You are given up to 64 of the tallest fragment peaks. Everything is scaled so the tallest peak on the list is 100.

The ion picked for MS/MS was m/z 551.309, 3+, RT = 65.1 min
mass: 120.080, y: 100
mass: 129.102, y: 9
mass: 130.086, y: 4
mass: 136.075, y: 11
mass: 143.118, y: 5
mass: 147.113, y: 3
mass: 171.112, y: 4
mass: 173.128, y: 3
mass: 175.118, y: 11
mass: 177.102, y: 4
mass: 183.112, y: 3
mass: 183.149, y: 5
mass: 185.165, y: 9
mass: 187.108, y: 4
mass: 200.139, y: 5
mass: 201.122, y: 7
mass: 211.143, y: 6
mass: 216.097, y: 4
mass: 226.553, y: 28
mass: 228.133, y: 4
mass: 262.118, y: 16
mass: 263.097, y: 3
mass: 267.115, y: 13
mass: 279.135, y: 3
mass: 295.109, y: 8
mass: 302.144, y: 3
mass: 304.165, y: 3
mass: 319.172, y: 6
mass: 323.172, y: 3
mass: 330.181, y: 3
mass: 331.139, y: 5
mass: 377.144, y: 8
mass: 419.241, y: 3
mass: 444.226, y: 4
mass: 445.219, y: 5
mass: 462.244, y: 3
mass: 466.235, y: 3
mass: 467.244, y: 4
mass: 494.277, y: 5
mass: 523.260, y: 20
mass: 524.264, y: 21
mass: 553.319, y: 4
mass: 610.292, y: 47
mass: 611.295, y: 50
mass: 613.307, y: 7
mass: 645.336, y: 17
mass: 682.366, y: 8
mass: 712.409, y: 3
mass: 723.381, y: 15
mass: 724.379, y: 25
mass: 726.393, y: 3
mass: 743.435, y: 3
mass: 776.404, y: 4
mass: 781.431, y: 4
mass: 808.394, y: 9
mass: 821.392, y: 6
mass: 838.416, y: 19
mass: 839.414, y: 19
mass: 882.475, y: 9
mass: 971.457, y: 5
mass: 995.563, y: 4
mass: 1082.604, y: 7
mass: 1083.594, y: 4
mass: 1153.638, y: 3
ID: LGINTASLTVELHQR 90%
Mods: none; Formula: C71H122N22O23; Theoretical neutral mass: 1650.9053 Da; Share of listed intensity explained: 9%; Protein match: YjgP/YjgQ family permease (CBS1_00780, A0ABX5QPW2); Location: 261-275; Measured neutral mass: 1650.905 Da; Residues the ladder does not order: L1-G2, I3-T5, L12-Q14
Explained peaks:
a2: 143.118
b2: 171.112
y1: 175.118
y4: 553.319
y5: 682.366
y6: 781.431
y7: 882.475
y8: 995.563
y9: 1082.604
y10: 1153.638

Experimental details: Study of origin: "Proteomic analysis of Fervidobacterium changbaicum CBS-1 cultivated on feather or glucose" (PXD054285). Species of origin: Fervidobacterium changbaicum. The protein sample was treated with trypsin for digestion. Run on Orbitrap Exploris 480.